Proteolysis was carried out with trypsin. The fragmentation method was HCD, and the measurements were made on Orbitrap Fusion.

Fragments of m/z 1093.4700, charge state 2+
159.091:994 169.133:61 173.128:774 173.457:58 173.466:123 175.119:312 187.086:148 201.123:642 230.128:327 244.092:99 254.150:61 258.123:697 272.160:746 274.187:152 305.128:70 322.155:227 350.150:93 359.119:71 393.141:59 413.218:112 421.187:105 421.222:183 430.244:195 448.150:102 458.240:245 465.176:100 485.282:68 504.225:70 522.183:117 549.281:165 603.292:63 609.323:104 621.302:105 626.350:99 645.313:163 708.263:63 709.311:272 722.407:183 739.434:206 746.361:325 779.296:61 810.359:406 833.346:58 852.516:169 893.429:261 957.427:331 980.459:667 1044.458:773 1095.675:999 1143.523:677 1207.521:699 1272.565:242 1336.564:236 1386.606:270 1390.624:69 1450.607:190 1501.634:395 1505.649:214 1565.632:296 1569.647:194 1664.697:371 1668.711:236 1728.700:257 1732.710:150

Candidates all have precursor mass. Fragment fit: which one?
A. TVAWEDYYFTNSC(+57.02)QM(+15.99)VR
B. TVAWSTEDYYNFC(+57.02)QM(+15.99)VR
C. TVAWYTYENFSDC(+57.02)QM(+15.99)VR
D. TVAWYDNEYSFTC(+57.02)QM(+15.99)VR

D fits best. The number of matched b and y ions is 9 for A, 9 for B, 11 for C and 17 for D.

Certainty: very high
Assigned peaks: {"175.12": "y1", "274.19": "y2", "421.22": "y3", "549.28": "y4", "709.31": "y5", "810.36": "y6", "957.43": "y7", "1044.46": "y8", "1207.52": "y9", "1336.56": "y10", "1450.61": "y11", "1565.63": "y12", "1728.70": "y13", "201.12": "b2", "272.16": "b3", "458.24": "b4", "621.30": "b5", "485.28": "y4-CH4SO", "645.31": "y5-CH4SO", "746.36": "y6-CH4SO", "893.43": "y7-CH4SO", "980.46": "y8-CH4SO", "1143.52": "y9-CH4SO", "1272.57": "y10-CH4SO", "1386.61": "y11-CH4SO", "1501.63": "y12-CH4SO", "1664.70": "y13-CH4SO", "254.15": "b3-H2O", "603.29": "b5-H2O", "833.35": "b7-NH3", "173.13": "a2", "430.24": "a4", "230.13": "int. AW-CO", "244.09": "int. NE", "258.12": "int. AW", "322.16": "int. WY-CO", "350.15": "int. WY", "359.12": "int. DNE", "393.14": "int. YDN", "421.19": "int. AWY", "465.18": "int. WYD", "522.18": "int. YDNE", "159.09": "immonium W"}